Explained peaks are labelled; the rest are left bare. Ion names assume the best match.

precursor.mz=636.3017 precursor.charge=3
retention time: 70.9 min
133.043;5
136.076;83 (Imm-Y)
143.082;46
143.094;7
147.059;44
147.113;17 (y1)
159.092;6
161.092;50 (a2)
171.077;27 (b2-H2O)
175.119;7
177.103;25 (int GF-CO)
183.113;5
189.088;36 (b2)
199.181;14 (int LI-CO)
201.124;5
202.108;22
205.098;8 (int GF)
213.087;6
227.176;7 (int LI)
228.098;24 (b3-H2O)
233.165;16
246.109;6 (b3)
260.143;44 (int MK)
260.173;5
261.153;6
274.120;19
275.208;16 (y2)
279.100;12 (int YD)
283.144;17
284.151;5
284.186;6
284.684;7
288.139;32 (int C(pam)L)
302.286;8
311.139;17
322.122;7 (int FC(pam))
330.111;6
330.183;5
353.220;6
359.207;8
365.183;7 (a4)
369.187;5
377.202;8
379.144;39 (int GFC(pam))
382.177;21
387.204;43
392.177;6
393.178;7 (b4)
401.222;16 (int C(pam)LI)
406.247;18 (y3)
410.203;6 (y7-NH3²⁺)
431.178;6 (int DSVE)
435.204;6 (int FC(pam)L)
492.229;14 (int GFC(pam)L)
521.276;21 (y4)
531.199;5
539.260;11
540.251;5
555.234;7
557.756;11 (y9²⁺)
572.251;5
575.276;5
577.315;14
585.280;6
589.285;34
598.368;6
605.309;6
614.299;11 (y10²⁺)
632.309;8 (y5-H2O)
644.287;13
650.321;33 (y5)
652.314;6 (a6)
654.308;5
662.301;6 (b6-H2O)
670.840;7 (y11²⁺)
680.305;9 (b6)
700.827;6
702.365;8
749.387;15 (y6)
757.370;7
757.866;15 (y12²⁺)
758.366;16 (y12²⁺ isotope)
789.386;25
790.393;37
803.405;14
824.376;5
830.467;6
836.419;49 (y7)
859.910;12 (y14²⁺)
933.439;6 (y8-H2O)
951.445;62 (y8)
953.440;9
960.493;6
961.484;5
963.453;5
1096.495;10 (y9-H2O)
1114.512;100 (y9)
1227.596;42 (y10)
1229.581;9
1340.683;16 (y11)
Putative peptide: STGFC(pam)LIYDSVEDMKK [fairly confident, 90%]
Modified residues: propionamide on C5 | Share of listed intensity explained: 61% | Source protein: 40S ribosomal protein S24 (Esi_0002_0192, D7FQ68) | Protein positions: 70-85 | Protein's organism: Ectocarpus siliculosus | Neutral mass: 1905.883 Da

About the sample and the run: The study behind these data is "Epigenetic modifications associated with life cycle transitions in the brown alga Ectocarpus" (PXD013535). The biological source of the sample is Ectocarpus siliculosus. Sample conditions: strain: Ec32; material: histones from isolated nuclei; extract: acid-extracted histones, SDS-PAGE gel band, protease digest. enzyme=trypsin. Spectra were acquired by HCD fragmentation; the instrument was Q Exactive HF-X.